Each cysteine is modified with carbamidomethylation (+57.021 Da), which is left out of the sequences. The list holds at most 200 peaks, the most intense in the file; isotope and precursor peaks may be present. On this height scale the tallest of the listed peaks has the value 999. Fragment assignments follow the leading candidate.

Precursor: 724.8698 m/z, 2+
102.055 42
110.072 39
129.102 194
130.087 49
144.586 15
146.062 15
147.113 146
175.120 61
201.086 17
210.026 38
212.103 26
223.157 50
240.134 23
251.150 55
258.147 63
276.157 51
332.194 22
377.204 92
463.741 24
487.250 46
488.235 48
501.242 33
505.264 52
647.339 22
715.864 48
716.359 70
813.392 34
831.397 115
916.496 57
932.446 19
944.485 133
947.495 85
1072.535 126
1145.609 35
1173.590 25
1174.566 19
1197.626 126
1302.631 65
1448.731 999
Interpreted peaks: 147.113 (y1) | 276.157 (y2) | 377.204 (y3) | 505.264 (y4) | 501.242 (b4) | 831.397 (b7) | 944.485 (b8) | 1072.535 (b9) | 1173.590 (b10) | 1302.631 (b11) | 129.102 (y1-18) | 130.087 (y1-17) | 258.147 (y2-18) | 487.250 (y4-18) | 488.235 (y4-17) | 1174.566 (y10-17) | 813.392 (b7-18) | 463.741 (b8-18^2) | 715.864 (precursor-18^2) | 716.359 (precursor-17^2) | 1448.731 (precursor) | 102.055 (E immonium)
Matches:
1. TRNEQTTIQTEK (very strong, 99%)
Mods: none
Chemical formula: C58H101N19O24
Mass error: -1.1 ppm
Intensity explained: 78%
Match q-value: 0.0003
Species: Saccharomyces cerevisiae
Observed mass: 1447.725 Da
Residues whose order the peaks leave open: T1-E4, Q5-T7

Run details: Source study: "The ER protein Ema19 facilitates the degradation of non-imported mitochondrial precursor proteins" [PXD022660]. Species in the dataset: Chlamydomonas reinhardtii and Saccharomyces cerevisiae. The sample: material: cell lysate; medium: full medium with 2% glucose; extract: GFP-Trap co-immunoprecipitation, on-bead tryptic digest. Enzyme: trypsin. What were the spectra measured on? Q Exactive HF. Note that fragments of known charge are reported as if singly charged.